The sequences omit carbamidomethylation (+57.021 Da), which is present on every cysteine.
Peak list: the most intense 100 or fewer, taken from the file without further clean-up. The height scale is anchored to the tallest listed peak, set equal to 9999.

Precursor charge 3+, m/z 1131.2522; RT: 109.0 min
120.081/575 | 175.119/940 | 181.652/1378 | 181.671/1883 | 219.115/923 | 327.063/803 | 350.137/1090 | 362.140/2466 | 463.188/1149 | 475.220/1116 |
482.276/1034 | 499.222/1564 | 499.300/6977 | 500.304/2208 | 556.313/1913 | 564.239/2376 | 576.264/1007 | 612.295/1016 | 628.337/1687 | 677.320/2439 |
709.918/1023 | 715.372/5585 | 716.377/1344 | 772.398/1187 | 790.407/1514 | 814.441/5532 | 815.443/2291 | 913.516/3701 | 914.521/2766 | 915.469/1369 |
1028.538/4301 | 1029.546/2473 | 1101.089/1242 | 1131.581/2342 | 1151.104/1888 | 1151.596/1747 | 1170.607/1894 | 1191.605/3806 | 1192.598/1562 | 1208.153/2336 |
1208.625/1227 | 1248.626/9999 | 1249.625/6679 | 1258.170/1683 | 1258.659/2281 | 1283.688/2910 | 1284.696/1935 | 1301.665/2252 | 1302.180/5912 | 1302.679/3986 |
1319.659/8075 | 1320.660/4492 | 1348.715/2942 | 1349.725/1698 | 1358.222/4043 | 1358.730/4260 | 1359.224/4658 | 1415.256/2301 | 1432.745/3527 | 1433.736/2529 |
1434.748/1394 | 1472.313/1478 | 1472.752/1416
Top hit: TTM(ox)VDILSTLTRPDAGSAIIAGYDVVSEPAGVR (confident, 99%)
PTMs: oxidation on M3
Chemical formula: C146H243N39O51S
Calculated mass: 3390.7341 Da
Matched intensity: 74%
Protein: Doxorubicin resistance ATP-binding protein DrrA (drrA, P9WQL9)
Residues: 49-81
Order not fixed by the main ion series: T1-M3, V4-D5, T9-L10, T11-R12, P13-I19, P29-V32
Peak identities: y1 (175.119), y5 (499.300), y6 (628.337), y7 (715.372), y8 (814.441), y9 (913.516), y10 (1028.538), y11 (1191.605), y12 (1248.626), y13 (1319.659), y14 (1432.745), y23 2+ (1151.104), y25 2+ (1258.170), y26 2+ (1301.665), y27 2+ (1358.222), b3 (350.137), b5 (564.239), b6 (677.320), b7 (790.407), b12 (1348.715), b22 2+ (1101.089), y5-NH3 (482.276), b7-H2O (772.398), b18-NH3 2+ (915.469), internal-M(ox)VD (362.140), internal-TM(ox)VD (463.188), internal-M(ox)VDI (475.220), y5 iso1 (500.304), y7 iso1 (716.377), y8 iso1 (815.443), y9 iso1 (914.521), y10 iso1 (1029.546), y23 2+ iso1 (1151.596), y12 iso1 (1249.625), y13 iso1 (1320.660), b12 iso1 (1349.725), y27 2+ iso1 (1358.730), y27 2+ iso2 (1359.224), y14 iso1 (1433.736), y14 iso2 (1434.748)

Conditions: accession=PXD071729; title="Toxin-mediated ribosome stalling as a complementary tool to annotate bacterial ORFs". The sample was prepared from Mycobacterium tuberculosis H37Rv. Digestion protease: trypsin. Source instrument: Orbitrap Eclipse.